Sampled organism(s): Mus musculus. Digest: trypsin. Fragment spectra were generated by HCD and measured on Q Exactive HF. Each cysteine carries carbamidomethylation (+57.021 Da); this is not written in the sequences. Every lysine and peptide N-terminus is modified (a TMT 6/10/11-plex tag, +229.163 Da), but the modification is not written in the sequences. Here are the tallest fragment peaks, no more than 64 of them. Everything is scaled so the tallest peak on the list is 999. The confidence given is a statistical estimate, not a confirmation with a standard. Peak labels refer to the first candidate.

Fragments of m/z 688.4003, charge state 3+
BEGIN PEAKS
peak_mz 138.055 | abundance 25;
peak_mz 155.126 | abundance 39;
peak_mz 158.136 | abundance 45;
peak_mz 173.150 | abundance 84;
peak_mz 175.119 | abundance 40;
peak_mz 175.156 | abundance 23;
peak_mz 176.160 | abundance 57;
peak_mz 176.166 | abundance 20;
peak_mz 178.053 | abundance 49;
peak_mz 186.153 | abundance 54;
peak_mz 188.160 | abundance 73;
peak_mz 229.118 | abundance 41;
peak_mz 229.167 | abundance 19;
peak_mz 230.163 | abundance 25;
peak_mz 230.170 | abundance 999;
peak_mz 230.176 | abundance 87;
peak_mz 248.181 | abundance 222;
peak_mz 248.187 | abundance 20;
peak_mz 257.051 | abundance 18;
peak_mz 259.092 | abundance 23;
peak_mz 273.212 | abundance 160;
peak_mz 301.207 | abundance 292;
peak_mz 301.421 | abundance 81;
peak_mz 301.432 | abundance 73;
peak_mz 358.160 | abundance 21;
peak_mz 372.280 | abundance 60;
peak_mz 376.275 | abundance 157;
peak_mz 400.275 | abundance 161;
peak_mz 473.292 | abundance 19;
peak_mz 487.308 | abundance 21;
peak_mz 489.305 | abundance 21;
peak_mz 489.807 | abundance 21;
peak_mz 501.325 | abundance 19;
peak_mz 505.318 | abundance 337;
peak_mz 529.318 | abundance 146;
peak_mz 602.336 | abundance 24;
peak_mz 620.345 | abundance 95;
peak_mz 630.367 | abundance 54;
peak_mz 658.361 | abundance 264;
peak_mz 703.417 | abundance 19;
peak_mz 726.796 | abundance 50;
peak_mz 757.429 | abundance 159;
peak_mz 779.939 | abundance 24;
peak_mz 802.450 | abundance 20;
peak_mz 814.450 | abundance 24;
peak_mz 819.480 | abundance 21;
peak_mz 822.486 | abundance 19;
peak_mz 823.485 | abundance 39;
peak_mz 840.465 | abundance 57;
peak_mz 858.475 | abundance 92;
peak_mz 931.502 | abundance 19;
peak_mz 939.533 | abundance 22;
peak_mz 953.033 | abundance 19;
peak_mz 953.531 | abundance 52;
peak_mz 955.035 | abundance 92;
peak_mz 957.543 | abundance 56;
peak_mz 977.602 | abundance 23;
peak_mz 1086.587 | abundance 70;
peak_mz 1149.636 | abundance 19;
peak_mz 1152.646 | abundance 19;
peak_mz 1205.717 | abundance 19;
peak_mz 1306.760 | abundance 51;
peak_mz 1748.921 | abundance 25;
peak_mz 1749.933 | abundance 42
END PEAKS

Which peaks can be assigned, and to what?
376.28 y1
505.32 y2
620.35 y3
977.60 y4
489.31 y4(2+)
1205.72 y6
1306.76 y7
703.42 y8(2+)
301.21 b1
400.28 b2
529.32 b3
658.36 b4
757.43 b5
858.48 b6
957.54 b7
1086.59 b8
779.94 b10(2+)
487.31 y2-H2O
602.34 y3-H2O
840.47 b6-H2O
939.53 b7-H2O
273.21 a1
372.28 a2
501.33 a3
630.37 a4
229.12 VE internal
259.09 EE internal
358.16 VEE internal
473.29 KN[Deamidated] internal
230.17 intact tag
489.81 y4(2+) isotope

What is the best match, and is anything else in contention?
AVEEVTVEKN[Deamidated]EK
Confidence: 0.99

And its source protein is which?
Tight junction protein 1 (Tjp1, P39447), residues 366 to 377.

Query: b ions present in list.
b1, b2, b3, b4, b5, b6, b7, b8 and b10.